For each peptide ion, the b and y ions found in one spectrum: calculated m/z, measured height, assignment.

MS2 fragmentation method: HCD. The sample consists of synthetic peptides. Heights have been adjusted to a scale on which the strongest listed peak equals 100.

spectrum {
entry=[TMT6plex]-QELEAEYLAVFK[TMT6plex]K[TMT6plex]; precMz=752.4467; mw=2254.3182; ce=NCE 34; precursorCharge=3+
ProductMz, Abundance, Annotation
929.478, 100, b6
376.276, 67, y1
729.398, 53, b4
1092.541, 50, b7
880.602, 48, y3
487.271, 47, b2
800.435, 45, b5
358.229, 30, b1
600.355, 28, b3
979.670, 26, y4
733.534, 25, y2
1205.625, 24, b8
1276.662, 21, b9
490.339, 19, y4++
525.857, 18, y5++
440.805, 15, y3++
940.532, 14, b12++
1163.792, 13, y6
663.931, 12, y7++
763.971, 12, y9++
949.556, 12, y12++
1375.731, 11, b10
885.034, 10, y11++
582.399, 9, y6++
828.492, 9, y10++
120.081, 8, Imm-F
1326.855, 8, y7
728.452, 6, y8++
1455.898, 6, y8
367.270, 5, y2++
1522.799, 4, b11
1526.935, 4, y9
}

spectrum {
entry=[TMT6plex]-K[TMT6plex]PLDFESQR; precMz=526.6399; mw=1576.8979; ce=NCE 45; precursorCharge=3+
ProductMz, Abundance, Annotation
456.800, 100, b4++
666.321, 67, y5
175.119, 50, y1
991.484, 42, y8
390.210, 32, y3
294.218, 19, b1++
781.348, 14, y6
587.428, 12, b1
530.334, 10, b5++
594.855, 10, b6++
894.432, 8, y7
303.178, 7, y2
399.286, 7, b3++
519.252, 6, y4
912.592, 4, b4
342.744, 3, b2++
638.371, 2, b7++
}

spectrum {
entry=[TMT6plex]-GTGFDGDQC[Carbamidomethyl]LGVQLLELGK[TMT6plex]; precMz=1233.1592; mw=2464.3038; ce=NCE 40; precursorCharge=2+
ProductMz, Abundance, Annotation
707.356, 100, b5
879.405, 79, b7
433.297, 58, y2
546.381, 47, y3
675.424, 36, y4
1337.599, 32, b11
376.276, 29, y1
788.508, 29, y5
1167.494, 27, b9
1007.463, 26, b8
901.592, 24, y6
445.261, 21, b3
592.329, 20, b4
1029.651, 19, y7
1436.668, 19, b12
1564.726, 17, b13
388.239, 16, b2
1280.578, 16, b10
287.192, 15, b1
1185.740, 15, y9
764.378, 8, b6
1298.824, 6, y10
1758.962, 6, y14
1128.719, 5, y8
1586.914, 5, y12
1677.810, 5, b14
1458.855, 4, y11
1790.894, 3, b15
1919.937, 2, b16
}

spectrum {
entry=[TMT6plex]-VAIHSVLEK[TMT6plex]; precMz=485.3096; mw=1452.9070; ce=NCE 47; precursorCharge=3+
ProductMz, Abundance, Annotation
400.276, 100, b2
513.360, 82, b3
329.239, 31, b1
376.276, 21, y1
505.318, 19, y2
618.402, 15, y3
325.713, 11, b4++
369.229, 8, b5++
717.471, 3, y4
804.503, 3, y5
650.419, 2, b4
}